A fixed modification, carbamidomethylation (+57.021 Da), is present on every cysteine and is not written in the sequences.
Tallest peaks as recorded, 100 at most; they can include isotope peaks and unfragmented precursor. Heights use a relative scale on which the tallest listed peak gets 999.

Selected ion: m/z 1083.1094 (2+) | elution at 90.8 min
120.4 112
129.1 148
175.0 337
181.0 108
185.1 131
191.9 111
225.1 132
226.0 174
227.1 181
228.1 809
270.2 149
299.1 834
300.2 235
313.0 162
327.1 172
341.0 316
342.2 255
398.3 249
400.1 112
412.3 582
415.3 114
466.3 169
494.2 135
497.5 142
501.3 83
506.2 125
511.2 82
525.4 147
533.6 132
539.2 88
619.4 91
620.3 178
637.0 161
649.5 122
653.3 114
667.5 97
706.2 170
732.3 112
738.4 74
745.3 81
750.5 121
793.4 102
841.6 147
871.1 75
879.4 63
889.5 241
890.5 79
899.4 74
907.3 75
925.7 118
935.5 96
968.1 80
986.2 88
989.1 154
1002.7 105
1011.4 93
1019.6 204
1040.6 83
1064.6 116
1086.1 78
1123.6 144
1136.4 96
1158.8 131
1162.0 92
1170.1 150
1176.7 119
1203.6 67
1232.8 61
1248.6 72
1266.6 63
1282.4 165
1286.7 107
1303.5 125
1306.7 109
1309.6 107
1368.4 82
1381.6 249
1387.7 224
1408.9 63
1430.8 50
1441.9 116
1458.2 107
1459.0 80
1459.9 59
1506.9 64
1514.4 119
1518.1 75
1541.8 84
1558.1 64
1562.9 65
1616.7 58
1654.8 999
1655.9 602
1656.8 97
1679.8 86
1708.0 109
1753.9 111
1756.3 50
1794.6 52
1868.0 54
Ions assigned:
y_1+	175.0
b_2+	228.1
b_3+	299.1
b_4+	412.3
b_5-NH3+	494.2
y_5-H2O+	501.3
b_5+	511.2
a_8+	750.5
b_9+	879.4
y_9+	889.5
y_9+ 13C	890.5
y_12+	1158.8
y_13+	1286.7
y_14+	1387.7
y_17+	1654.8
y_17+ 13C	1655.9
y_18+	1753.9
Top hit: NLALVPVATQVAVPSSVGGMVR (0.99)
Mods: none
Calculated mass: 2164.2038 Da
Matched intensity: 36%
Protein's organism: Danio rerio
Order taken from the database: N1-L2, P6-A8, V11-V13, P14-V21

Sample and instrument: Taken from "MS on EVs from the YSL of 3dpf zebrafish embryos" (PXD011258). Organism: Danio rerio. The peptides result from digestion with trypsin. Mass spectrometer: LTQ Orbitrap. Fragmentation method: HCD. Fragment m/z values are accurate only to about 0.5.